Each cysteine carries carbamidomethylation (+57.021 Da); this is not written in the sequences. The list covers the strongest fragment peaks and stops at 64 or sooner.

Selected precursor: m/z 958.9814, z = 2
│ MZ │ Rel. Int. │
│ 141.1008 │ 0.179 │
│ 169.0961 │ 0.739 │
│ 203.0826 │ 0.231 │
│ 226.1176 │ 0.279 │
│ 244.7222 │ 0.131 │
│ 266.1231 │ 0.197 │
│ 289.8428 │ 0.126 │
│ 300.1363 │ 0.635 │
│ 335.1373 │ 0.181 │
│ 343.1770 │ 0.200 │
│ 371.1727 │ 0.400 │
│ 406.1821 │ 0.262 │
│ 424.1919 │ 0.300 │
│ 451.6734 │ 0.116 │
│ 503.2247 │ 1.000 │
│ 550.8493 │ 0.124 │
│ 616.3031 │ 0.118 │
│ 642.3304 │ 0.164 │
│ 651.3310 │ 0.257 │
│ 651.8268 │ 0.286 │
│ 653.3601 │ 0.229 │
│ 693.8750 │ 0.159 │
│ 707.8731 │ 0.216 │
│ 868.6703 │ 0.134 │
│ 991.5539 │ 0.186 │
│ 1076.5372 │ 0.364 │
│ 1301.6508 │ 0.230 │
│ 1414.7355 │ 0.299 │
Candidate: AGHSAPAKGDLAPGAIPAMAGG
How sure: high, 90%
PTMs: none; Elemental formula: C82H133N25O26S; Calculated monoisotopic mass: 1915.9574 Da; Precursor mass error: -4.8 ppm; Matched intensity: 82%; Bonds covered: 6 of 21; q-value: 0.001; Protein: Uncharacterized protein (NITMOv2_0737, A0A0K2G889); Peptide ends: one end was not made by the enzyme
Peak annotations:
335.1373  y4
503.2247  y6 +PA
616.3031  y7 +I
266.1231  b3 +AGH
424.1919  b5 +SA
1076.5372  b12
1301.6508  b15 +PGA
651.3310  b15^2
1414.7355  b16 +I
707.8731  b16^2
406.1821  b5-H2O
642.3304  b15-H2O^2
141.1008  int AP-CO
169.0961  int AP
203.0826  int AM
226.1176  int APG
300.1363  int PAM
371.1727  int PAMA
651.8268  b15^2 13C

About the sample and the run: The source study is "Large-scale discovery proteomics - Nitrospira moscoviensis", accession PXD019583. This sample is of Nitrospira moscoviensis origin. Deep discovery proteomics of the nitrite-oxidizing bacterium Nitrospira moscoviensis grown on nitrite in a membrane bioreactor, to confirm expression of a genome-scale metabolic model. A soluble/whole-cell protein digest was split into 8 high pH reversed-phase fractions, and a membrane protein fraction was digested with five protease schemes; each was injected in duplicate. Sample details: run type: fraction series; strain: M-1; genome: NZ_CP011801.1; material: cells; medium: NOB mineral salts medium with nitrite; setting: membrane bioreactor, steady state; extract: soluble protein fraction, high pH reversed-phase fractionated; fraction: high pH fraction 5. The peptides come from proteins digested with trypsin. MS instrument: Q Exactive.